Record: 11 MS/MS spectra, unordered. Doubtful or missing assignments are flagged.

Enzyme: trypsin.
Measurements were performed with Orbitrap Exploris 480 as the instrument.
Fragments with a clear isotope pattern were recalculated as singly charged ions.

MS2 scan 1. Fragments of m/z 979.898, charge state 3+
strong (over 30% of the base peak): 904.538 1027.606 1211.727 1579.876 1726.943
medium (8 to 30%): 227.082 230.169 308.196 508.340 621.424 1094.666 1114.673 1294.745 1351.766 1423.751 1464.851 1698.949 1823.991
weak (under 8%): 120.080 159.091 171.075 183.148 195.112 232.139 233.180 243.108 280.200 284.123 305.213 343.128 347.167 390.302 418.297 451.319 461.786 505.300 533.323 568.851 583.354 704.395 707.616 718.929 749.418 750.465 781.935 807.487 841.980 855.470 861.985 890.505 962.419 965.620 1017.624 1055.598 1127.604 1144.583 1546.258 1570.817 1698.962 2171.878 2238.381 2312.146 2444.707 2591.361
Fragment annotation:
- y1 +K(tmtpro), 451.319
- y2 +G, 508.340
- y3 +L, 621.424
- y4 +E, 750.465
- y5 +G, 807.487
- y6 +P, 904.538
- y7 +L, 1017.624
- y8 +P, 1114.673
- y9 +P, 1211.727
- b1 +(tmtpro)-L, 418.297
- b2 +N(deam), 533.323
- b3 +K(tmtpro), 965.620
- b4 +E, 1094.666
- b5^2 +A, 583.354
- b6 +E, 1294.745
- b7 +G, 1351.766
- b8 +L, 1464.851
- b9 +D, 1579.876
- b10 +F, 1726.943
- b11 +P, 1823.991
- b9-17^2, 781.935
- b10-17^2, 855.470
- a1, 390.302
- a10, 1698.949
- int(PP), 195.112
- int(PGE), 284.123
- int(PPL), 308.196
- imm(F), 120.080
- intact tag, 305.213
Hits:
- (tmtpro)-LN(deam)K(tmtpro)EAEGLDFPPLPGELGK(tmtpro) | 0.99
PTMs: a TMTpro tag on the N-terminus, deamidation on N2, a TMTpro tag on K3 and a TMTpro tag on K19

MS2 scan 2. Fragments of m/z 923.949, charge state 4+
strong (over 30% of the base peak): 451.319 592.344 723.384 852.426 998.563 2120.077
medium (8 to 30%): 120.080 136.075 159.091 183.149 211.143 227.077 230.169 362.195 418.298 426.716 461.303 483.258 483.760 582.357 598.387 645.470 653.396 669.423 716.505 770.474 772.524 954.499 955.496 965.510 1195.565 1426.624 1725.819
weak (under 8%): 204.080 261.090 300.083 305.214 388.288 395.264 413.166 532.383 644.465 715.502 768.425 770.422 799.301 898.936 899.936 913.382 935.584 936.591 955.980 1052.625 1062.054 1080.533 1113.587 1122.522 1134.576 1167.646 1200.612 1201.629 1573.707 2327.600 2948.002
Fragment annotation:
- y1 +K(tmtpro), 451.319
- y2 +F, 598.387
- y3 +A, 669.423
- y4 +T, 770.474
- y6 +PM, 998.563
- y7 +D, 1113.587
- b2 +(tmtpro)-GV, 461.303
- b3 +M, 592.344
- b4 +M, 723.384
- b5 +E, 852.426
- b6 +I, 965.510
- int(PL-28), 183.149
- int(PL), 211.143
- int(ME), 261.090
- int(PLLA), 395.264
- imm(F), 120.080
- intact tag, 305.214
Hits:
- (tmtpro)-GVMMEIEDC(cam)AFPLLAGMEAHADPMTAFK(tmtpro) with an M+2 precursor | 0.90
PTMs: a TMTpro tag on the N-terminus, carbamidomethylation on C9 and a TMTpro tag on K28

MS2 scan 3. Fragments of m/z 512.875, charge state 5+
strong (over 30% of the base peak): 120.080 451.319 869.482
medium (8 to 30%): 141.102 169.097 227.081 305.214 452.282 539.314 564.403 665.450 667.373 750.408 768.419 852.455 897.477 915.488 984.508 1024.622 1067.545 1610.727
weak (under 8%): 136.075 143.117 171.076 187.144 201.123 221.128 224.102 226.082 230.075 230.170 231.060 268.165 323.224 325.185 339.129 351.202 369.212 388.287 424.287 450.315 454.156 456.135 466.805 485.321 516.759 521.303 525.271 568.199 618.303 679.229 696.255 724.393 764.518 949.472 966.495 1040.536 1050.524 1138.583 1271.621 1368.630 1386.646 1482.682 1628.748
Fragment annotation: none made
Hits: unidentified

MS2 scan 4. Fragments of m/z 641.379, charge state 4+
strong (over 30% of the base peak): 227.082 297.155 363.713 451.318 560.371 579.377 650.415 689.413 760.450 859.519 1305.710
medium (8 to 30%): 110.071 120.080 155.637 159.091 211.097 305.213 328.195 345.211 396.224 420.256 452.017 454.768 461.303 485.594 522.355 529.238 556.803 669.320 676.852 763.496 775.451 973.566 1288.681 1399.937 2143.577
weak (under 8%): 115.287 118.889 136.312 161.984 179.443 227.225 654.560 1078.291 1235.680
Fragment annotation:
- y1 +K(tmtpro), 451.318
- y2 +A, 522.355
- y3 +G, 579.377
- y4 +A, 650.415
- y5 +I, 763.496
- b2 +(tmtpro)-GV, 461.303
- b3 +V, 560.371
- b4 +E, 689.413
- b5 +A, 760.450
- b6 +V, 859.519
- b7 +N, 973.566
- b10 +FNA, 1305.710
- b10-17, 1288.681
- int(PAQ), 297.155
- int(PAQV), 396.224
- imm(F), 120.080
- intact tag, 305.213
Hits:
- (tmtpro)-GVVEAVNFNAPAQVVIAGAK(tmtpro) | 0.99
PTMs: a TMTpro tag on the N-terminus and a TMTpro tag on K20

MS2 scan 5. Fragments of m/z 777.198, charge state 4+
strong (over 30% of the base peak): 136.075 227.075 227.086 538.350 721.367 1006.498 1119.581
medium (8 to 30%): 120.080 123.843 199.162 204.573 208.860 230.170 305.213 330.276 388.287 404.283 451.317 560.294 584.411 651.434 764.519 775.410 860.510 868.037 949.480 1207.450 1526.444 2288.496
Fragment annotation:
- y1 +K(tmtpro), 451.317
- y2 +S, 538.350
- y3 +L, 651.434
- y4 +L, 764.519
- b1 +(tmtpro)-V, 404.283
- b4 +SDD, 721.367
- b6 +LD, 949.480
- b7 +G, 1006.498
- b8 +I, 1119.581
- imm(Y), 136.075
- intact tag, 305.213
Hits:
- (tmtpro)-VSDDLDGIYEALK(tmtpro)ENALLSK(tmtpro) | 0.90
PTMs: a TMTpro tag on the N-terminus, a TMTpro tag on K13 and a TMTpro tag on K20

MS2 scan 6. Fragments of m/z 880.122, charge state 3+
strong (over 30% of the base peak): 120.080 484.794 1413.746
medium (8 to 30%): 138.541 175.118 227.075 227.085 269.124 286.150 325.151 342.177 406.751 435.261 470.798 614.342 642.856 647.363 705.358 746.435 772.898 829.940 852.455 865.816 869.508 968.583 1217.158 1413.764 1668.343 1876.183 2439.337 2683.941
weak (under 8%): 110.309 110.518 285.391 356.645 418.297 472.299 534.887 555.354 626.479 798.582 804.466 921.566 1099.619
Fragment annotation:
- y7, 705.358
- b1 +(tmtpro)-I, 418.297
- b2 +H, 555.354
- b5^2 +GLS, 406.751
- b6 +G, 869.508
- b6^2, 435.261
- b7 +V, 968.583
- b7^2, 484.794
- b8 +M, 1099.619
- b9^2 +Q, 614.342
- b10^2 +G, 642.856
- b11 +E, 1413.746
- b12^2 +M, 772.898
- int(PGN), 269.124
- imm(F), 120.080
Hits:
- (tmtpro)-IHGLSGVMQGEMLEFPGNTFGL | 0.90
PTMs: a TMTpro tag on the N-terminus

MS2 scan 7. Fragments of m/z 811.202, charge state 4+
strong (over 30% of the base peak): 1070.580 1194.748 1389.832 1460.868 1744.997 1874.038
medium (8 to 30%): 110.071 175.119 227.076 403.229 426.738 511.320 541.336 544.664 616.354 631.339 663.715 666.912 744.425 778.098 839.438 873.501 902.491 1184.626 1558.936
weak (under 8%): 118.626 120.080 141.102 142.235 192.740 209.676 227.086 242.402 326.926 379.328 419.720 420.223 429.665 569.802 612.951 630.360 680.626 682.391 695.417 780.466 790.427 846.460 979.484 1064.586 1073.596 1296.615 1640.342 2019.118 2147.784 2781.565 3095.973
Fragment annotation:
- y1 +R, 175.119
- y3 +ID, 403.229
- y5 +LD, 631.339
- y6 +I, 744.425
- y8 +SA, 902.491
- y10 +PA, 1070.580
- y11 +N, 1184.626
- b5^2, 541.336
- b6 +I, 1194.748
- b10, 1558.936
- b12 +AD, 1744.997
- b13 +E, 1874.038
- imm(H), 110.071
Hits:
- (tmtpro)-K(tmtpro)GMGVIHGAVADELANPASAILDIDR | 0.90
PTMs: a TMTpro tag on the N-terminus and a TMTpro tag on K1

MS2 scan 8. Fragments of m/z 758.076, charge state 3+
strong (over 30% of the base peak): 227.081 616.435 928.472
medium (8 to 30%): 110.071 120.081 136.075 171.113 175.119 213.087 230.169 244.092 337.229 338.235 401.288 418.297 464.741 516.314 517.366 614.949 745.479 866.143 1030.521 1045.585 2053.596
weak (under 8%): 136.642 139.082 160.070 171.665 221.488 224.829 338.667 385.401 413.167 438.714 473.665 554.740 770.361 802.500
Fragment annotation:
- y1 +R, 175.119
- y3 +IL, 401.288
- y4 +D, 516.314
- y8, 928.472
- y8^2, 464.741
- b1 +(tmtpro)-I, 418.297
- b2 +V, 517.366
- b3 +V, 616.435
- b4 +E, 745.479
- b5 +G, 802.500
- b8 +AN(deam)G, 1045.585
- int(GAN(deam)), 244.092
- int(PEAD), 413.167
Hits:
- (tmtpro)-IVVEGAN(deam)GPTTPEADDILR | 0.70
- (tmtpro)-IVVEGANGPTTPEADDILR with an M+1 precursor | 0.20

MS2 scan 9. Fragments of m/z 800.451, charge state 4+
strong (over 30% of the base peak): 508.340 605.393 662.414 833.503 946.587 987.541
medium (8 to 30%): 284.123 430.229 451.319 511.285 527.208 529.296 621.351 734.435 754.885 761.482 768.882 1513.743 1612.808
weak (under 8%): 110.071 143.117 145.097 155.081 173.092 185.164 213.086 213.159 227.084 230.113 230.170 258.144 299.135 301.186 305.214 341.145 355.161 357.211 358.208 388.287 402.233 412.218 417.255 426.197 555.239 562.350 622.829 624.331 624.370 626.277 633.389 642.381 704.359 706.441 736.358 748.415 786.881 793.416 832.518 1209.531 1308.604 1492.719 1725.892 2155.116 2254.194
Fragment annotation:
- y1 +K(tmtpro), 451.319
- y2 +G, 508.340
- y3 +P, 605.393
- y4 +G, 662.414
- y5 +V, 761.482
- y6 +A, 832.518
- b2 +TA, 173.092
- b5 +SGI, 430.229
- b6 +V, 529.296
- b7 +I, 642.381
- b19, 2155.116
- b20 +V, 2254.194
- b2-18, 155.081
- b4-18, 299.135
- b5-18, 412.218
- b6-18, 511.285
- b7-18, 624.370
- a2, 145.097
- a5, 402.233
- int(IV-28), 185.164
- int(PD), 213.086
- int(IV), 213.159
- int(SGI), 258.144
- int(PDA), 284.123
- int(PDQ), 341.145
- int(PDAA), 355.161
- int(SGIV), 357.211
- int(PDAAA), 426.197
- int(PDQGE), 527.208
- int(PDAAAE), 555.239
- int(EK(tmtpro)), 562.350
- int(PDQGEV), 626.277
- int(AEK(tmtpro)), 633.389
- intact tag, 305.214
Hits:
- TASGIVIPDAAAEK(tmtpro)PDQGEVLAVGPGK(tmtpro) | 0.90
PTMs: a TMTpro tag on K14 and a TMTpro tag on K27

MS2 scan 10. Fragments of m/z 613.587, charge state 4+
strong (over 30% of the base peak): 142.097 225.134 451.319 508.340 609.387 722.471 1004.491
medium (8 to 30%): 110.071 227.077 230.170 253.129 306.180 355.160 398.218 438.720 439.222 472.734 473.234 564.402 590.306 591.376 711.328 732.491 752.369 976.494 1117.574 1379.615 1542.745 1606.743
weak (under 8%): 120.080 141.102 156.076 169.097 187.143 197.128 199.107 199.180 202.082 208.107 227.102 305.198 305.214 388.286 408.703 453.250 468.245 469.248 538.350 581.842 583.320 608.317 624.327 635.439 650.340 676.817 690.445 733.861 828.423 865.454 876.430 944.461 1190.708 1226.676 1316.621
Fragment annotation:
- y1 +K(tmtpro), 451.319
- y2 +I, 564.402
- y3 +A, 635.439
- y4 +P, 732.491
- b3 +(tmtpro)-GFD, 624.327
- b10, 1379.615
- b12 +LN, 1606.743
- b15^2 +IPA, 944.461
- b12-64, 1542.745
- imm(H), 110.071
- imm(F), 120.080
- intact tag, 305.214
Hits:
- (tmtpro)-GFDTHSGPM(ox)ELNIPAIK(tmtpro) | 0.65
- (tmtpro)-GFDTHSGP(ox)MELNIPAIK(tmtpro) | 0.15
- (tmtpro)-GFDTH(ox)SGPMELNIPAIK(tmtpro) | 0.05

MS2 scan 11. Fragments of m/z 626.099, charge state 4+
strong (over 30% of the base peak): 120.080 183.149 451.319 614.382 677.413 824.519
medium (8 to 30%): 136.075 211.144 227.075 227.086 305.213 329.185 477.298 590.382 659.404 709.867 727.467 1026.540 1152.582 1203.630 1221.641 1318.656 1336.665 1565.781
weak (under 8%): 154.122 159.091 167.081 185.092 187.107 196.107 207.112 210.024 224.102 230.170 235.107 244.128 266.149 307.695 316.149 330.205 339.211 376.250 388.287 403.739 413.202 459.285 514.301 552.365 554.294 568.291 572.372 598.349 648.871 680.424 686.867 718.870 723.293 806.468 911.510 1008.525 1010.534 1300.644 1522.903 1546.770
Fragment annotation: none made
Hits: no confident match